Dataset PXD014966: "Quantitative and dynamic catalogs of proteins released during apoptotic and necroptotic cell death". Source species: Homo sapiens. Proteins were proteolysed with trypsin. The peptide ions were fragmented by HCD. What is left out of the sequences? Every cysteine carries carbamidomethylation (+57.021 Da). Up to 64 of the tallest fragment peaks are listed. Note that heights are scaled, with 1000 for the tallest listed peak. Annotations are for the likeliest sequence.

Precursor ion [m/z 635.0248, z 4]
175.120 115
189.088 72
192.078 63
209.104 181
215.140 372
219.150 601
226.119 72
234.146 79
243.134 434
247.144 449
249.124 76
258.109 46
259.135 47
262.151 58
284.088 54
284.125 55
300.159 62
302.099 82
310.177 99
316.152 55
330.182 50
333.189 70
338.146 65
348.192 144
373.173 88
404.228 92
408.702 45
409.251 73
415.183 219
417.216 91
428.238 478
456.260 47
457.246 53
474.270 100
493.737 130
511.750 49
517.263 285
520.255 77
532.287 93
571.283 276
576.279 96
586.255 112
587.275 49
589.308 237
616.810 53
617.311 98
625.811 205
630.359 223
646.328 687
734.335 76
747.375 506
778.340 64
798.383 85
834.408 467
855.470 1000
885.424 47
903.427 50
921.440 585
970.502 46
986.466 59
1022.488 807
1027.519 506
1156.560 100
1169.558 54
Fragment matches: 234.146 y2 +SK; 517.263 y5 +PGE; 259.135 y5++; 778.340 y7 +CT; 209.104 b2 +AH; 338.146 b3 +E; 316.152 b6++ +VGH; 373.173 b7++ +N
Best hit: AHEVGHNFGSPHDSGTECTPGESK
How sure: highly likely
Mods: only the fixed ones
Formula: C104H153N33O40S
Mass error: +1.1 ppm
Intensity explained: 7%
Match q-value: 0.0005
Specificity: one end was not made by the enzyme
Order not shown by the fragments: A1-H2, V4-H6, F8-E17, C18-T19, P20-E22, S23-K24